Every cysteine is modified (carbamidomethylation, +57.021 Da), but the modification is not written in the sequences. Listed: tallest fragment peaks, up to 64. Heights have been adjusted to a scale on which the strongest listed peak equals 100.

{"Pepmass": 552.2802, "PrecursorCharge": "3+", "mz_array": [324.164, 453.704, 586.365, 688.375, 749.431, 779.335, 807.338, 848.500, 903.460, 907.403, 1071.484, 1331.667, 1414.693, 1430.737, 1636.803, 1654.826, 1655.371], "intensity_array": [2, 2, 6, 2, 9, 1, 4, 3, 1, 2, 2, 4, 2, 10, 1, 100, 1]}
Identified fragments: {"324.16": "b3", "453.70": "b7(2+)", "586.37": "y5", "749.43": "y6", "807.34": "b6", "848.50": "y7", "1331.67": "y10", "1430.74": "y11", "1654.83": "precursor"}
Leading candidate: SHVCWHVYGLLQR, 90%
Calculated monoisotopic mass: 1653.8198 Da
Share of listed intensity explained: 91%

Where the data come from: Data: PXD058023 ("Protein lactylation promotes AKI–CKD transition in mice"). organism=Mus musculus. Conditions of this sample: material: kidney. The proteins had been digested by trypsin. For these measurements the instrument was timsTOF Pro. Charge deconvolution was applied to those fragments whose charge was readable.